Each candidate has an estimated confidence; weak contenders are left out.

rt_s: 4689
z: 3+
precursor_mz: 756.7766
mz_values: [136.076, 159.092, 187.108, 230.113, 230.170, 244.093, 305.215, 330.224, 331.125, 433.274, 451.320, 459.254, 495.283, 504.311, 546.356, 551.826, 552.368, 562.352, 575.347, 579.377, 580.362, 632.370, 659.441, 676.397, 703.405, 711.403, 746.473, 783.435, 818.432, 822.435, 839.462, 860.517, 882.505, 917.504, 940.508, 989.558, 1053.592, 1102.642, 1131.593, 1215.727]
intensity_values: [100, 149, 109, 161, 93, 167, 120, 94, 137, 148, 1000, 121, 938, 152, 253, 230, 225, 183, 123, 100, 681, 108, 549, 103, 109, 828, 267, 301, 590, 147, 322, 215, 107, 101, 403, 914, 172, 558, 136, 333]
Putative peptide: (tmtpro)-QLLSNELLLTQMEK(tmtpro) - 99%
Error: +1.0 ppm
Matched intensity: 65%
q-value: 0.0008
From protein: Exportin-5 (Xpo5, Q924C1)
Taxon: Mus musculus
Order not fixed by the main ion series: none
Peak assignments:
m/z 230.11: int(TQ)
m/z 244.09: int(NE)
m/z 305.22: cleaved tag
m/z 331.13: int(SNE)
m/z 433.27: b1
m/z 451.32: y1
m/z 546.36: b2
m/z 562.35: y2-H2O
m/z 580.36: y2
m/z 659.44: b3
m/z 711.40: y3
m/z 746.47: b4
m/z 822.44: y4-NH3
m/z 839.46: y4
m/z 860.52: b5
m/z 940.51: y5
m/z 989.56: b6
m/z 1053.59: y6
m/z 1102.64: b7
m/z 1215.73: b8

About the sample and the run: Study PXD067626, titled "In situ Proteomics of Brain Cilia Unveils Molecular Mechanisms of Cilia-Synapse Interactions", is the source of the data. Species: Mus musculus. The sample: extract: streptavidin-enriched biotinylated proteins; fraction: fraction 8. enzyme=trypsin. The peptide ions were fragmented by HCD.